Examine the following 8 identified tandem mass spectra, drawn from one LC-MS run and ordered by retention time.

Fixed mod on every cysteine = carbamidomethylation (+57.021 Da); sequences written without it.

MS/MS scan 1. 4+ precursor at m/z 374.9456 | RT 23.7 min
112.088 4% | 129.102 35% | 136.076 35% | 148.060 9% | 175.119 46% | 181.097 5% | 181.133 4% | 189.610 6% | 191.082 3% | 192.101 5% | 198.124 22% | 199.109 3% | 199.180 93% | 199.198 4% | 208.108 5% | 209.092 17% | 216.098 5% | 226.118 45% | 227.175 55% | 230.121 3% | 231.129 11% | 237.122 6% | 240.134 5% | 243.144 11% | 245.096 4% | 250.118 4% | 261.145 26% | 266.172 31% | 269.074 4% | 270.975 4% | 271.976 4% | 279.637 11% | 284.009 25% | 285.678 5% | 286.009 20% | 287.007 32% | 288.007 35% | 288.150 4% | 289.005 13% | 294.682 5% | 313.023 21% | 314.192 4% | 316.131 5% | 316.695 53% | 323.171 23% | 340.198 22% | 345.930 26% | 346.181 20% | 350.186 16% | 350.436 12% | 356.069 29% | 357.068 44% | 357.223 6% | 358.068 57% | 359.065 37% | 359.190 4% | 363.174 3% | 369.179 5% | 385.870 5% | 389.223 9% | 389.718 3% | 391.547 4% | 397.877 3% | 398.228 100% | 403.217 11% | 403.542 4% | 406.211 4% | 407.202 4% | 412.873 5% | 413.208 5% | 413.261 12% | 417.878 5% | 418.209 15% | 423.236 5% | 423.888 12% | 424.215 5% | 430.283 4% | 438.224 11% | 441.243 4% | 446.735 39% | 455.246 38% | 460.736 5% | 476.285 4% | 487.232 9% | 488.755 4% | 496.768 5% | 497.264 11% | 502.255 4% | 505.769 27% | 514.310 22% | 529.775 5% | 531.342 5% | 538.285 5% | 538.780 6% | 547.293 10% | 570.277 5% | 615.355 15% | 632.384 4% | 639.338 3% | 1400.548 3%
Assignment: KNPM(ox)TNYTTVRR, firm, 99%
Elemental formula: C62H105N21O20S
Calculated mass: 1495.7565 Da
Backbone bonds with an ion: 9 of 11
From protein: Sulfotransferase 1A2 (SULT1A2, P50226)
Organism: Homo sapiens
Peaks accounted for:
* 112.09 = imm(R-NH3)
* 136.08 = imm(Y)
* 175.12 = y1
* 226.12 = b2-NH3
* 243.14 = b2
* 266.17 = y4^2
* 314.19 = y2-NH3
* 316.70 = y5^2
* 323.17 = b3-NH3
* 340.20 = b3
* 357.22 = TVR internal
* 389.22 = y6-H2O^2
* 389.72 = y6-NH3^2
* 398.23 = y6^2
* 413.26 = y3-NH3
* 423.24 = b4-CH4SO
* 430.28 = y3
* 446.74 = y7-NH3^2
* 455.25 = y7^2
* 487.23 = b4
* 496.77 = y8-H2O^2
* 497.26 = y8-NH3^2
* 505.77 = y8^2
* 514.31 = y4-NH3
* 531.34 = y4
* 570.28 = b5-H2O
* 615.36 = y5-NH3
* 632.38 = y5

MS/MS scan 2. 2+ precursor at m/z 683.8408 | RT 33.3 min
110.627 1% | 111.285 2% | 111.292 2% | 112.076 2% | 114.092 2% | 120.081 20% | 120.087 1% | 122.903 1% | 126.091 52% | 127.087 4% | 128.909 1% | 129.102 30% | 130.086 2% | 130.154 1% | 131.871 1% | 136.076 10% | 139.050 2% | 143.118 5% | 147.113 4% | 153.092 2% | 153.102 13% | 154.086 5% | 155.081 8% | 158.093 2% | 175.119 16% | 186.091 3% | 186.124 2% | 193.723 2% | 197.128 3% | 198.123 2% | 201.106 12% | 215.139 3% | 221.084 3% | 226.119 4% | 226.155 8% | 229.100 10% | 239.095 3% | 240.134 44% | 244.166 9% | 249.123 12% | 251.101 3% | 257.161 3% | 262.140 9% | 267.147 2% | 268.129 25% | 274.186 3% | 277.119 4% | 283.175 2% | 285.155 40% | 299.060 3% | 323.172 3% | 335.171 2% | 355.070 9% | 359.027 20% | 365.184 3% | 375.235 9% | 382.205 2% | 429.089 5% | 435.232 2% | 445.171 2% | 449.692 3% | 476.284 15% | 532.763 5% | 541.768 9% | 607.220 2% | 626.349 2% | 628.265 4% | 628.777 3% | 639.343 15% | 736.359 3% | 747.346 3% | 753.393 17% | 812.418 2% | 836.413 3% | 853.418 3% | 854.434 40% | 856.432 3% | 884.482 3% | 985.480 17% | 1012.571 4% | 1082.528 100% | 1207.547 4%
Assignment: (ac)-KNPMTNYTTVR, firm, 98%
Elemental formula: C58H95N17O19S
Calculated mass: 1365.6711 Da
Backbone bonds with an ion: 9 of 10
From protein: Sulfotransferase 1A2 (SULT1A2, P50226)
Organism: Homo sapiens
Peaks accounted for:
* 136.08 = imm(Y)
* 143.12 = a1
* 158.09 = y1-NH3
* 175.12 = y1
* 201.11 = PM-CO internal
* 229.10 = PM internal
* 257.16 = a2
* 267.15 = b2-H2O
* 268.13 = b2-NH3
* 274.19 = y2
* 285.16 = b2
* 365.18 = b3-NH3
* 375.24 = y3
* 382.21 = b3
* 476.28 = y4
* 532.76 = y9-H2O^2
* 541.77 = y9^2
* 639.34 = y5
* 736.36 = y6-NH3
* 753.39 = y6
* 836.41 = y7-H2O
* 854.43 = y7
* 985.48 = y8
* 1082.53 = y9

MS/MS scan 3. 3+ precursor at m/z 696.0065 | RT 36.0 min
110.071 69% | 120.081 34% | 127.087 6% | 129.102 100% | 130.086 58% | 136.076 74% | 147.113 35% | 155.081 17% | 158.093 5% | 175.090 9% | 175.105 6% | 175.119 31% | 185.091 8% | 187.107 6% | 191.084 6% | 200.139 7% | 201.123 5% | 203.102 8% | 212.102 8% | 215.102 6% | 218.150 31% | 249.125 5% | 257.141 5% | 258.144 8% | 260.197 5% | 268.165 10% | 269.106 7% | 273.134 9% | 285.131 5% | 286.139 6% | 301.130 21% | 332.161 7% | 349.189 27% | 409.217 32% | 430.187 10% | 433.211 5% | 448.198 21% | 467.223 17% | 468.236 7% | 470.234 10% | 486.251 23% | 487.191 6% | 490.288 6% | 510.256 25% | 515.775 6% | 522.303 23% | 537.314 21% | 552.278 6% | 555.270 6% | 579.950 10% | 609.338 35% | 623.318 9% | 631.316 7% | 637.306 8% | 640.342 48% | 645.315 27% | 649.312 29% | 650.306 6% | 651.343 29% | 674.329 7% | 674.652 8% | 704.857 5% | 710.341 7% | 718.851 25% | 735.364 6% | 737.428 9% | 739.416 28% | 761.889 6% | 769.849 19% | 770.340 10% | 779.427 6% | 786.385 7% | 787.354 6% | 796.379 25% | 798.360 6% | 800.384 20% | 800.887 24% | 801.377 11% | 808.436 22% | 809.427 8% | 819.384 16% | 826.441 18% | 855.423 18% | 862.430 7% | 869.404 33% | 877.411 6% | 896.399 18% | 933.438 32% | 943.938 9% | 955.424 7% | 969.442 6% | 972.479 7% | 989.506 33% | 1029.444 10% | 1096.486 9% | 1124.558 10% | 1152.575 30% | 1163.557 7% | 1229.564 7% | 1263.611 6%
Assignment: (ac)-NAKDVAVSYYHFYHMAK, good, 90%
Elemental formula: C97H136N24O26S
Calculated mass: 2084.9778 Da
Backbone bonds with an ion: 7 of 16
Peaks accounted for:
* 110.07 = imm(H)
* 120.08 = imm(F)
* 129.10 = y1-H2O
* 130.09 = y1-NH3
* 136.08 = imm(Y)
* 147.11 = y1
* 200.14 = y2-H2O
* 201.12 = y2-NH3
* 218.15 = y2
* 258.14 = AVS internal
* 286.14 = DVA internal
* 332.16 = y3-NH3
* 349.19 = y3
* 448.20 = YHF internal
* 467.22 = y7^2
* 468.24 = y4-H2O
* 486.25 = y4
* 552.28 = b5-H2O
* 623.32 = b6-H2O
* 649.31 = y5
* 710.34 = b12-H2O^2
* 796.38 = y6
* 869.40 = b14^2
* 933.44 = y7
* 972.48 = b9-H2O

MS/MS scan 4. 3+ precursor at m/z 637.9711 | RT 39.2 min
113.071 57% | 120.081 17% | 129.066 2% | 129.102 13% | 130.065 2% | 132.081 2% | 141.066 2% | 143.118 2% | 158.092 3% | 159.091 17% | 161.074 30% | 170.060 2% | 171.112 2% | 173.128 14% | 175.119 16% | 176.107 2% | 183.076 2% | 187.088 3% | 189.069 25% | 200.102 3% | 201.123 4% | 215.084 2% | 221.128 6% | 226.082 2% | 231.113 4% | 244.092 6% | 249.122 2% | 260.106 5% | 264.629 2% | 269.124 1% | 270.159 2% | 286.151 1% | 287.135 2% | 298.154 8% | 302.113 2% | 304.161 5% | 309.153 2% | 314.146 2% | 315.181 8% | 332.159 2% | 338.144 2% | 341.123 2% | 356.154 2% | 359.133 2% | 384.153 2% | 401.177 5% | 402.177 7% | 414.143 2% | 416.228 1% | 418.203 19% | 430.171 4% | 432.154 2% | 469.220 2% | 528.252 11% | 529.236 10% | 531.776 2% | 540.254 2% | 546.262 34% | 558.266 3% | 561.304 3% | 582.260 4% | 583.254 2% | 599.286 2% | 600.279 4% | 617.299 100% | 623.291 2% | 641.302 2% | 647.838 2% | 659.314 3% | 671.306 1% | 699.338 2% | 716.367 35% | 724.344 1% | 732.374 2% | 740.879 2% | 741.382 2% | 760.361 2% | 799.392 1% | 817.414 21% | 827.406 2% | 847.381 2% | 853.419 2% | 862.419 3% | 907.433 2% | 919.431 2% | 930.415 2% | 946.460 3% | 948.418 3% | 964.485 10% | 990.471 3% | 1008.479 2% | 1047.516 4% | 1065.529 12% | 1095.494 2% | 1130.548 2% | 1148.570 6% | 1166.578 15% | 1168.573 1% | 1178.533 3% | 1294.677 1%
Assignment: GMAGDWKTTFTVAQNER, firm, 99%
Elemental formula: C82H126N24O27S
Calculated mass: 1910.8945 Da
Backbone bonds with an ion: 14 of 16
Peaks accounted for:
* 120.08 = imm(F)
* 129.07 = AG internal
* 143.12 = VA-CO internal
* 158.09 = y1-NH3
* 159.09 = imm(W)
* 161.07 = a2
* 171.11 = VA internal
* 173.13 = TV-CO internal
* 175.12 = y1
* 189.07 = b2
* 200.10 = AQ internal
* 201.12 = TV internal
* 221.13 = TF-CO internal
* 226.08 = NE-H2O internal
* 231.11 = TF-H2O internal
* 244.09 = NE internal
* 249.12 = TF internal
* 260.11 = b3
* 264.63 = y4-H2O^2
* 286.15 = y2-H2O
* 287.14 = y2-NH3
* 302.11 = DW internal
* 304.16 = y2
* 309.15 = y5^2
* 314.15 = AQN internal
* 315.18 = WK internal
* 359.13 = GDW internal
* 401.18 = y3-NH3
* 414.14 = b5-H2O
* 416.23 = WKT internal
* 418.20 = y3
* 430.17 = AGDW internal
* 432.15 = b5
* 528.25 = y4-H2O
* 529.24 = y4-NH3
* 546.26 = y4
* 599.29 = y5-H2O
* 617.30 = y5
* 647.84 = y11^2
* 699.34 = y6-NH3
* 716.37 = y6
* 740.88 = y12^2
* 741.38 = y12^2 isotope
* 817.41 = y7
* 847.38 = b8
* 853.42 = y15-H2O^2
* 862.42 = y15^2
* 919.43 = y16-NH3^2
* 930.42 = b9-H2O
* 948.42 = b9
* 964.49 = y8
* 1047.52 = y9-H2O
* 1065.53 = y9
* 1095.49 = b10
* 1148.57 = y10-H2O
* 1166.58 = y10
* 1178.53 = b11-H2O
* 1294.68 = y11

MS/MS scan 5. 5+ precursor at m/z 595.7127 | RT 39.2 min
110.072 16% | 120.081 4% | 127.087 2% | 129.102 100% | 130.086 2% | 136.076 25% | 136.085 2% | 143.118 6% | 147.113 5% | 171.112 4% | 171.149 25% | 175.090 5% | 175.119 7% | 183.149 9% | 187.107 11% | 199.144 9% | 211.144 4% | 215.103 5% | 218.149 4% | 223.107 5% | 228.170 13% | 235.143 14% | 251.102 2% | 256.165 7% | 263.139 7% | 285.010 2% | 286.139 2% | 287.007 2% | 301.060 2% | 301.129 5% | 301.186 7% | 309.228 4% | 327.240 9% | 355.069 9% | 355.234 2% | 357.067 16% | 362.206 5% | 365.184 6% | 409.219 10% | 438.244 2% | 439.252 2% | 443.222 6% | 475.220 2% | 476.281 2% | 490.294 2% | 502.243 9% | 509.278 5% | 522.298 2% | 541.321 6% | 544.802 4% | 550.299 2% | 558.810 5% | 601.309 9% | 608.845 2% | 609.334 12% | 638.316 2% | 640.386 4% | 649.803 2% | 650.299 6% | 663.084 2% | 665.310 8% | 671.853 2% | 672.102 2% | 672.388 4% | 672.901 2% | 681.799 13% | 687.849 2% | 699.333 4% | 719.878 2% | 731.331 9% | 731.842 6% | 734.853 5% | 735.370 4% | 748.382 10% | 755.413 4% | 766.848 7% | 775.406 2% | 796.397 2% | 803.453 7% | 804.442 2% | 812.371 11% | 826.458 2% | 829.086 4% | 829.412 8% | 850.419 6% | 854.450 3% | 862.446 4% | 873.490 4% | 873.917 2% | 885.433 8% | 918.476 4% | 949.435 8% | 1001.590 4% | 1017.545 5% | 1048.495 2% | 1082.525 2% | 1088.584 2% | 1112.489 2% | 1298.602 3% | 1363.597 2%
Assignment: VKVVYVARNAKDVAVSYYHFYHM(ox)AK, firm, 99%
Elemental formula: C139H208N36O35S
Calculated mass: 2973.5324 Da
Backbone bonds with an ion: 15 of 24
Peaks accounted for:
* 110.07 = imm(H)
* 120.08 = imm(F)
* 129.10 = y1-H2O
* 130.09 = y1-NH3
* 136.08 = imm(Y)
* 147.11 = y1
* 211.14 = b2-NH3
* 218.15 = y2
* 228.17 = b2
* 286.14 = DVA internal
* 301.19 = y3-CH4SO
* 309.23 = b3-H2O
* 327.24 = b3
* 362.21 = VVY internal
* 365.18 = y3
* 438.24 = y4-CH4SO
* 443.22 = y7-CH4SO^2
* 475.22 = y7^2
* 502.24 = y4
* 601.31 = y5-CH4SO
* 649.80 = y10-CH4SO^2
* 665.31 = y5
* 672.39 = b12^2
* 681.80 = y10^2
* 699.33 = y11-CH4SO^2
* 731.33 = y11^2
* 734.85 = y12-CH4SO^2
* 748.38 = y6-CH4SO
* 766.85 = y12^2
* 812.37 = y6
* 850.42 = y21^3
* 885.43 = y7-CH4SO
* 949.44 = y7
* 1048.50 = y8-CH4SO
* 1112.49 = y8
* 1298.60 = y10-CH4SO

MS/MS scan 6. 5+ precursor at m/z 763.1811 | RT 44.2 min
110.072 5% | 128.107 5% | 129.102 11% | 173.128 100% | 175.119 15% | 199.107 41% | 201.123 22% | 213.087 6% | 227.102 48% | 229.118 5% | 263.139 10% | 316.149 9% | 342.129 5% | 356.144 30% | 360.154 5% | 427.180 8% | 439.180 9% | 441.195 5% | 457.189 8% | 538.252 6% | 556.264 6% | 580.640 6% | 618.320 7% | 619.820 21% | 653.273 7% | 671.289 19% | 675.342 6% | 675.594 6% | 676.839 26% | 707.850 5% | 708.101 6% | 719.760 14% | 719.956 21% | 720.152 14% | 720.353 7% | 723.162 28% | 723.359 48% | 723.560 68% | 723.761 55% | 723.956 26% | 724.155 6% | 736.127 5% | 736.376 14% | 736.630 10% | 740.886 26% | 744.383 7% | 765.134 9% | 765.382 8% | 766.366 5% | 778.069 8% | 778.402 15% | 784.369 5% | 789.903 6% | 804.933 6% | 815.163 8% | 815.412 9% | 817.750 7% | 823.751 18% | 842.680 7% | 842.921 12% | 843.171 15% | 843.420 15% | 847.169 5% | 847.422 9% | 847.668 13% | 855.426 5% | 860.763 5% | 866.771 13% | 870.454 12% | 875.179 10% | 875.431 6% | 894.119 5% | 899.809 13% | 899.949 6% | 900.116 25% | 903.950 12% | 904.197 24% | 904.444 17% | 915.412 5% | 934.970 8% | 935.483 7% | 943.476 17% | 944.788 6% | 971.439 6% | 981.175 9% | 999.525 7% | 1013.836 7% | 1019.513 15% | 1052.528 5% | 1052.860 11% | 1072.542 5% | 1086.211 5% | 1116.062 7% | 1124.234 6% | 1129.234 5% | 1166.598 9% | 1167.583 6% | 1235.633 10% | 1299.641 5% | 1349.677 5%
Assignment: SLPEETVDLMVEHTSFKEMKKNPMTNYTTVRR, firm, 99%
Elemental formula: C164H267N45O53S3
Calculated mass: 3810.8743 Da
Backbone bonds with an ion: 20 of 31
From protein: Sulfotransferase 1A2 (SULT1A2, P50226)
Organism: Homo sapiens
Peaks accounted for:
* 110.07 = imm(H)
* 173.13 = a2
* 175.12 = y1
* 201.12 = b2
* 316.15 = TVD internal
* 356.14 = PEE internal
* 457.19 = PEET internal
* 538.25 = b5-H2O
* 556.26 = b5
* 580.64 = y14^3
* 619.82 = y10^2
* 671.29 = PEETVD internal
* 676.84 = y11^2
* 723.16 = y30^5
* 723.36 = y30^5 isotope
* 723.56 = y30^5 2nd isotope
* 723.76 = y30^5 3rd isotope
* 740.89 = y12^2
* 744.38 = y18^3
* 778.07 = y19^3
* 778.40 = y19^3 isotope
* 804.93 = y13^2
* 823.75 = y20^3
* 866.77 = y21^3
* 870.45 = y14^2
* 899.81 = y22^3
* 934.97 = y15^2
* 943.48 = y23^3
* 981.18 = y24^3
* 1019.51 = y25^3
* 1052.53 = y26^3
* 1052.86 = y26^3 isotope
* 1072.54 = y17^2
* 1086.21 = y27^3
* 1116.06 = y18^2
* 1129.23 = y28^3
* 1166.60 = y19^2
* 1299.64 = y21^2

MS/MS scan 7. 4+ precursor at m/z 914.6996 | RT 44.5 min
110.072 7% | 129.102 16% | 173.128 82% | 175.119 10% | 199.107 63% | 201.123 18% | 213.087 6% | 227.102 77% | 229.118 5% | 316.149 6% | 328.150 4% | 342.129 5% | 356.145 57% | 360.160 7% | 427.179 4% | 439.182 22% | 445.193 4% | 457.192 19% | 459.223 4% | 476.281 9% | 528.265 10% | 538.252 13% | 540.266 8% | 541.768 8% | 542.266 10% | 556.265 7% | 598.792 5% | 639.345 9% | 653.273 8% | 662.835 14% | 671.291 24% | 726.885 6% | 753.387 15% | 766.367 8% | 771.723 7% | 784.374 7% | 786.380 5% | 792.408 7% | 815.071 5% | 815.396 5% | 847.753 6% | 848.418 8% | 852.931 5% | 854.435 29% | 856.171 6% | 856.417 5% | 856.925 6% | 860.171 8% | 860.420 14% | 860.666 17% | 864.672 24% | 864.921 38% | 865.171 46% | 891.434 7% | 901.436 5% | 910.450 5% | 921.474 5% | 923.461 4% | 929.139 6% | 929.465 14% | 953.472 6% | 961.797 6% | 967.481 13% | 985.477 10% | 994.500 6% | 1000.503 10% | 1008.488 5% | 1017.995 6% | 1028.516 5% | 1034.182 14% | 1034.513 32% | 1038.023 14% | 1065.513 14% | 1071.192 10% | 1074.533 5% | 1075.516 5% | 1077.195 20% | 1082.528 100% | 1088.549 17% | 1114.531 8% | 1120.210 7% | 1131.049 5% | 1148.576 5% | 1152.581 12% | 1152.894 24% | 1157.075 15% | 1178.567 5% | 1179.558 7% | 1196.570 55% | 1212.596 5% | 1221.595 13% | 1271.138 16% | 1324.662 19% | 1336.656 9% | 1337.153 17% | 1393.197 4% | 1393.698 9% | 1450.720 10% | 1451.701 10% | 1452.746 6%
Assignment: SLPEETVDLMVEHTSFKEMKKNPMTNYTTVR, firm, 99%
Elemental formula: C158H255N41O52S3
Calculated mass: 3654.7732 Da
Backbone bonds with an ion: 26 of 30
From protein: Sulfotransferase 1A2 (SULT1A2, P50226)
Organism: Homo sapiens
Peaks accounted for:
* 110.07 = imm(H)
* 173.13 = a2
* 175.12 = y1
* 199.11 = PE-CO internal
* 201.12 = b2
* 227.10 = PE internal
* 229.12 = DL internal
* 316.15 = TVD internal
* 356.15 = PEE internal
* 360.16 = DLM internal
* 445.19 = ETVD internal
* 457.19 = PEET internal
* 476.28 = y4
* 528.27 = a5
* 538.25 = b5-H2O
* 541.77 = y9^2
* 542.27 = y9^2 isotope
* 556.27 = b5
* 598.79 = y10^2
* 639.35 = y5
* 662.84 = y11^2
* 671.29 = PEETVD internal
* 726.89 = y12^2
* 753.39 = y6
* 771.72 = y19^3
* 792.41 = y13^2
* 847.75 = y21^3
* 848.42 = y14-NH3^2
* 854.44 = y7
* 856.93 = y14^2
* 864.67 = y29^4
* 864.92 = y29^4 isotope
* 865.17 = y29^4 2nd isotope
* 891.43 = y22^3
* 910.45 = precursor-NH3^4
* 929.14 = y23^3
* 929.47 = y23^3 isotope
* 967.48 = y24^3
* 985.48 = y8
* 994.50 = y16^2
* 1000.50 = y25^3
* 1034.18 = y26^3
* 1034.51 = y26^3 isotope
* 1038.02 = y17^2
* 1065.51 = y9-NH3
* 1077.20 = y27^3
* 1082.53 = y9
* 1088.55 = y18^2
* 1120.21 = y28^3
* 1148.58 = y19-NH3^2
* 1157.08 = y19^2
* 1178.57 = y10-H2O
* 1179.56 = y10-NH3
* 1196.57 = y10
* 1212.60 = y20-H2O^2
* 1221.60 = y20^2
* 1271.14 = y21^2
* 1324.66 = y11
* 1336.66 = y22^2
* 1337.15 = y22^2 isotope
* 1393.20 = y23^2
* 1393.70 = y23^2 isotope
* 1450.72 = y24^2
* 1452.75 = y12

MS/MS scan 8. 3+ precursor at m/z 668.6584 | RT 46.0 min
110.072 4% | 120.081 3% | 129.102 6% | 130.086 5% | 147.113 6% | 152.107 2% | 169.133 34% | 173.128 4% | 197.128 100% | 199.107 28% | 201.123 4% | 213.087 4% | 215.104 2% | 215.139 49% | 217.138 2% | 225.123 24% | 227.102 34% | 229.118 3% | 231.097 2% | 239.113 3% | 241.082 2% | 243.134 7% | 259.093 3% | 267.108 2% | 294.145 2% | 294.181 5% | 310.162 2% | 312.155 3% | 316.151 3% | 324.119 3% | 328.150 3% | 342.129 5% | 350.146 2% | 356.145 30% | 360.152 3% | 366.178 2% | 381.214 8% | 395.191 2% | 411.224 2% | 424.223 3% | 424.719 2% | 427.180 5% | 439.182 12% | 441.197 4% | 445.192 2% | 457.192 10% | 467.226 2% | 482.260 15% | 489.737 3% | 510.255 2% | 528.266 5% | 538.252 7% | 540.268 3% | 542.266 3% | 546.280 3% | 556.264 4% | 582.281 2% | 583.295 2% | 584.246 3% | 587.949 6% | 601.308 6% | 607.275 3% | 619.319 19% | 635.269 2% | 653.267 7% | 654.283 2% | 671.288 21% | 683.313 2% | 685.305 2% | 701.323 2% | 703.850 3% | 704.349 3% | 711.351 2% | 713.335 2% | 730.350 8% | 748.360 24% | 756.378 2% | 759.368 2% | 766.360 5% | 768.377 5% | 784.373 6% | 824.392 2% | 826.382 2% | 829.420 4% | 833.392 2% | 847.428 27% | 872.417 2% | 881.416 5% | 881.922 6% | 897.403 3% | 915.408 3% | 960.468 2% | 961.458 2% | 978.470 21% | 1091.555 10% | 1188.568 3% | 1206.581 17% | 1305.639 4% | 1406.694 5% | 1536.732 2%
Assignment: (ac)-SLPEETVDLMVEHTSFK, firm, 99%
Elemental formula: C88H138N20O31S
Calculated mass: 2002.9558 Da
Backbone bonds with an ion: 14 of 16
From protein: Sulfotransferase 1A2 (SULT1A2, P50226)
Organism: Homo sapiens
Peaks accounted for:
* 110.07 = imm(H)
* 120.08 = imm(F)
* 129.10 = y1-H2O
* 130.09 = y1-NH3
* 147.11 = y1
* 173.13 = TV-CO internal
* 199.11 = PE-CO internal
* 201.12 = TV internal
* 213.09 = ET-H2O internal
* 215.10 = VD internal
* 215.14 = a2
* 225.12 = b2-H2O
* 227.10 = PE internal
* 229.12 = DL internal
* 231.10 = ET internal
* 239.11 = HT internal
* 241.08 = EE-H2O internal
* 243.13 = b2
* 259.09 = EE internal
* 267.11 = EH internal
* 294.18 = y2
* 310.16 = y5^2
* 316.15 = TVD internal
* 356.15 = PEE internal
* 366.18 = VEH internal
* 381.21 = y3
* 424.22 = y7^2
* 445.19 = ETVD internal
* 457.19 = PEET internal
* 467.23 = VEHT internal
* 482.26 = y4
* 489.74 = y8^2
* 546.28 = y9^2
* 556.26 = PEETV internal
* 587.95 = y15^3
* 601.31 = y5-H2O
* 619.32 = y5
* 671.29 = PEETVD internal
* 703.85 = y12^2
* 704.35 = y12^2 isotope
* 730.35 = y6-H2O
* 748.36 = y6
* 759.37 = y13-H2O^2
* 768.38 = y13^2
* 829.42 = y7-H2O
* 847.43 = y7
* 872.42 = y15-H2O^2
* 881.42 = y15^2
* 881.92 = y15^2 isotope
* 960.47 = y8-H2O
* 978.47 = y8
* 1091.56 = y9
* 1188.57 = y10-H2O
* 1206.58 = y10
* 1305.64 = y11
* 1406.69 = y12

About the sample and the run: The sample material stems from Homo sapiens. Cleaved with trypsin. Frag. method: HCD.